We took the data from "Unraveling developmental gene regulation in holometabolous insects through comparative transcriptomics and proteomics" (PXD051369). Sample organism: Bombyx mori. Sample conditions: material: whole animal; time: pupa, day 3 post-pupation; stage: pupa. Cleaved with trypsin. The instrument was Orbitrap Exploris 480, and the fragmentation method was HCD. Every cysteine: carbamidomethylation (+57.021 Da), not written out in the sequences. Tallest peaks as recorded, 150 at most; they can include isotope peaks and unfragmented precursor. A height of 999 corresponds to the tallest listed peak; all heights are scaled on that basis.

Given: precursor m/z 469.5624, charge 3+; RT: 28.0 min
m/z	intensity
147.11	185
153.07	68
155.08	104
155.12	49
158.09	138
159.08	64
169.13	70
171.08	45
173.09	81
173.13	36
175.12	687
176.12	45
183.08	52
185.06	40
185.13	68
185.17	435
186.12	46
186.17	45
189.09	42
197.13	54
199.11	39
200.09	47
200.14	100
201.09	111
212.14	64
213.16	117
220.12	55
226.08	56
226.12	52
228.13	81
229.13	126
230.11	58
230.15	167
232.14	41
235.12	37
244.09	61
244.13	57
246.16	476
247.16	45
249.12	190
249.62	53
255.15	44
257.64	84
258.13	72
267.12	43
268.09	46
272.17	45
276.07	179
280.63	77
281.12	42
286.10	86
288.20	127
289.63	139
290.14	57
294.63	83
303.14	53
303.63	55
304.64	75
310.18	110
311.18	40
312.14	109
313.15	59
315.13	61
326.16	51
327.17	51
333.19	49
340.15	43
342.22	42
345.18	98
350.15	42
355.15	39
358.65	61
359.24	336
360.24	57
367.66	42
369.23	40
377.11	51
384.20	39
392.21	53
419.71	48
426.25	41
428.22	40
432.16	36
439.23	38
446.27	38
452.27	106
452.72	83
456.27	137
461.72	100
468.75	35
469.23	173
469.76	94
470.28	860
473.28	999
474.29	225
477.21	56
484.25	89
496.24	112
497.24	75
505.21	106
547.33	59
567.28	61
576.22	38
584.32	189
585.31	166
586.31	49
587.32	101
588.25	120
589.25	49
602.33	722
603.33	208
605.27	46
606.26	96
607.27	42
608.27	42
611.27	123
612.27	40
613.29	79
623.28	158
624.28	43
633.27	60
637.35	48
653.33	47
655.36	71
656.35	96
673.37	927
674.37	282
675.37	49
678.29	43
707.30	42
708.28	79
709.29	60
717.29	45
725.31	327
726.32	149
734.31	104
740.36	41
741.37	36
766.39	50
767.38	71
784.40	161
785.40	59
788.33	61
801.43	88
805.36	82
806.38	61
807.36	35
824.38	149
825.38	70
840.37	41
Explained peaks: [(175.12, "y(1) +R"), (246.16, "y(2) +A"), (359.24, "y(3) +L"), (473.28, "y(4) +N"), (602.33, "y(5) +E"), (673.37, "y(6) +A"), (801.43, "y(7) +Q"), (230.15, "b(2) +TK"), (345.18, "b(3) +D"), (173.09, "b(3)++"), (505.21, "b(4) +C"), (606.26, "b(5) +T"), (303.63, "b(5)++"), (734.31, "b(6) +Q"), (367.66, "b(6)++"), (805.36, "b(7) +A"), (158.09, "y(1)-NH3"), (229.13, "y(2)-NH3"), (342.22, "y(3)-NH3"), (584.32, "y(5)-H2O"), (585.31, "y(5)-NH3"), (655.36, "y(6)-H2O"), (656.35, "y(6)-NH3"), (784.40, "y(7)-NH3"), (392.21, "y(7)-H2O++"), (212.14, "b(2)-H2O"), (327.17, "b(3)-H2O"), (588.25, "b(5)-H2O"), (294.63, "b(5)-H2O++"), (717.29, "b(6)-NH3"), (358.65, "b(6)-H2O++"), (788.33, "b(7)-NH3"), (608.27, "b(11)-NH3++"), (477.21, "a(4)"), (183.08, "internal AE-H2O"), (200.14, "internal NL-CO"), (201.09, "internal AE"), (226.08, "internal EN-H2O"), (228.13, "internal NL"), (230.11, "internal TQ"), (244.09, "internal EN"), (244.13, "internal KD"), (276.07, "internal DC"), (315.13, "internal AEN"), (428.22, "internal AENL"), (176.12, "y(1) isotope"), (247.16, "y(2) isotope"), (360.24, "y(3) isotope"), (474.29, "y(4) isotope"), (586.31, "y(5)-NH3 isotope"), (589.25, "b(5)-H2O isotope"), (603.33, "y(5) isotope"), (674.37, "y(6) isotope"), (675.37, "y(6) 2nd isotope"), (785.40, "y(7)-NH3 isotope")]
Peptide call: TKDCTQAENLAR
Posterior probability: 99%
Formula: C55H95N19O22S; Calculated monoisotopic mass: 1405.6620 Da; Precursor mass error: +2.4 ppm; Source protein: Lamin Dm0 (101743323, A0A8R1WPW6); Protein positions: 153-164; Organism: Bombyx mori; Precursor neutral mass: 1405.665 Da